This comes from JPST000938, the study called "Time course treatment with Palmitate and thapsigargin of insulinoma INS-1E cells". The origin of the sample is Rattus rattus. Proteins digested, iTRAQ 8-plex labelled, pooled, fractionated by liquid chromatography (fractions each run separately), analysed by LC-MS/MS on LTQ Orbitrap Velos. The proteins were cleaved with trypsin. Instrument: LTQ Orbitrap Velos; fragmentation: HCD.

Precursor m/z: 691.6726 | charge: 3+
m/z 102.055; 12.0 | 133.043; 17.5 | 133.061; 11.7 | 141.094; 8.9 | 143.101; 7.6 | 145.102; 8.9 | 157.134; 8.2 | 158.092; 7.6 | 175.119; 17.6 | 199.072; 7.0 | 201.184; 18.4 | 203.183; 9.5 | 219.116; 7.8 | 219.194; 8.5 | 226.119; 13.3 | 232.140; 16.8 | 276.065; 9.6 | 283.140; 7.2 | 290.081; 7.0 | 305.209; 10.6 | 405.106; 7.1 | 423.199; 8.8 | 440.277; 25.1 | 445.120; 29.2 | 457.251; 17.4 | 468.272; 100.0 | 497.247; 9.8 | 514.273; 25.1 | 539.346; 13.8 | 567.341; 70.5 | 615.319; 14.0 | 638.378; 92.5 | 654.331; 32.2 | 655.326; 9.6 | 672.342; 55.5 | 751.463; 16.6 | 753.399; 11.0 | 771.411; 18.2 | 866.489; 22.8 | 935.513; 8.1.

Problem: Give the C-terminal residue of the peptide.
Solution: That is arginine (R).

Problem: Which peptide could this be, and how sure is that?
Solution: (+304.21)-YVAIDC(+57.02)EM(+15.99)VGTGPQGR (0.99)

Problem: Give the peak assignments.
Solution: 468.272 [b1], 638.378 [b3], 567.341 [b2], 672.342 [y7], 654.331 [y7-18], 514.273 [y5], 440.277 [a1], 866.489 [b5], 771.411 [y8], 175.119 [y1], 133.043 [immonium C(cam)], 457.251 [y4], 232.140 [y2], 751.463 [b4], 615.319 [y6], 539.346 [a2], 226.119 [internal PQ], 102.055 [immonium E], 753.399 [y8-18], 305.209 [tag ion], 497.247 [y5-17], 276.065 [internal DC(+57.02)], 655.326 [y7-18 iso1], 158.092 [y1-17], 283.140 [internal GPQ], 405.106 [internal DC(+57.02)E], 290.081 [internal C(+57.02)E]